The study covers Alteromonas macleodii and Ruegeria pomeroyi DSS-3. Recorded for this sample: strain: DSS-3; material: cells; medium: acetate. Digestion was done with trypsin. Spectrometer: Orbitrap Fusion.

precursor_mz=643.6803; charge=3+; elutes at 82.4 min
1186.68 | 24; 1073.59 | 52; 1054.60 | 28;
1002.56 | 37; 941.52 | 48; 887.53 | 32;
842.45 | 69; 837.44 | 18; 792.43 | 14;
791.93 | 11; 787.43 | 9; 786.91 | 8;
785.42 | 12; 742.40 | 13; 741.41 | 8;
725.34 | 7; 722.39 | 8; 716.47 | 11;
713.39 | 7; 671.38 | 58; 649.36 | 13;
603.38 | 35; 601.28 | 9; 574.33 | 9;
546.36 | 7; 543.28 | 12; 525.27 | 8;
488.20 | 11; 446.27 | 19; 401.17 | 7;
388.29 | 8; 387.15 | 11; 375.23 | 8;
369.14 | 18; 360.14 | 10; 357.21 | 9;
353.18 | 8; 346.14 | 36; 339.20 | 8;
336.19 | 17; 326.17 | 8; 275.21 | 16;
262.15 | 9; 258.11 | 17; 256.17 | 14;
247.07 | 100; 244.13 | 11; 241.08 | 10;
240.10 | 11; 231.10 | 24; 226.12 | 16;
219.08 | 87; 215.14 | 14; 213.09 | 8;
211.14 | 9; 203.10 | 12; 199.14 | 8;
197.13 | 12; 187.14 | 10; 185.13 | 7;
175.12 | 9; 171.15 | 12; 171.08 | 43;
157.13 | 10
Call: AALTEEQLADGNLGSALKK
Reliability: firm
Modified residues: none
Chemical formula: C82H141N23O30
Monoisotopic mass: 1928.0215 Da
Precursor error: -1.2 ppm
Matched intensity: 30%
Protein match: Polyribonucleotide nucleotidyltransferase (pnp, Q5LN23)
Precursor neutral mass: 1928.019 Da
Peak identities:
1186.68 | 24 "y12"; 1073.59 | 52 "y11"; 1054.60 | 28 "n/a";
1002.56 | 37 "y10"; 941.52 | 48 "n/a"; 887.53 | 32 "y9";
842.45 | 69 "n/a"; 837.44 | 18 "y16++"; 792.43 | 14 "n/a";
791.93 | 11 "n/a"; 787.43 | 9 "n/a"; 786.91 | 8 "y15++";
785.42 | 12 "n/a"; 742.40 | 13 "n/a"; 741.41 | 8 "n/a";
725.34 | 7 "b7-H2O"; 722.39 | 8 "y14++"; 716.47 | 11 "y7";
713.39 | 7 "y14-H2O++"; 671.38 | 58 "n/a"; 649.36 | 13 "y13-NH3++";
603.38 | 35 "y6"; 601.28 | 9 "n/a"; 574.33 | 9 "n/a";
546.36 | 7 "y5"; 543.28 | 12 "n/a"; 525.27 | 8 "n/a";
488.20 | 11 "internal-TEEQ"; 446.27 | 19 "n/a"; 401.17 | 7 "n/a";
388.29 | 8 "y3"; 387.15 | 11 "internal-EEQ"; 375.23 | 8 "n/a";
369.14 | 18 "internal-EEQ-H2O"; 360.14 | 10 "internal-TEE"; 357.21 | 9 "b4";
353.18 | 8 "n/a"; 346.14 | 36 "n/a"; 339.20 | 8 "b4-H2O";
336.19 | 17 "n/a"; 326.17 | 8 "n/a"; 275.21 | 16 "y2";
262.15 | 9 "n/a"; 258.11 | 17 "n/a"; 256.17 | 14 "b3";
247.07 | 100 "n/a"; 244.13 | 11 "n/a"; 241.08 | 10 "n/a";
240.10 | 11 "n/a"; 231.10 | 24 "n/a"; 226.12 | 16 "n/a";
219.08 | 87 "n/a"; 215.14 | 14 "n/a"; 213.09 | 8 "n/a";
211.14 | 9 "n/a"; 203.10 | 12 "n/a"; 199.14 | 8 "n/a";
197.13 | 12 "n/a"; 187.14 | 10 "n/a"; 185.13 | 7 "n/a";
175.12 | 9 "n/a"; 171.15 | 12 "n/a"; 171.08 | 43 "n/a";
157.13 | 10 "n/a"
Looks chimeric with: DMVVADDKLVGNPQALSR/3 at m/z 643.33, with y1 175.12, b2 247.07, y2 262.15, b3 346.14, y3 375.23, y4 446.27, y5 574.33, y6 671.38, y7 785.42, y8 842.45, y9 941.52, y10 1054.60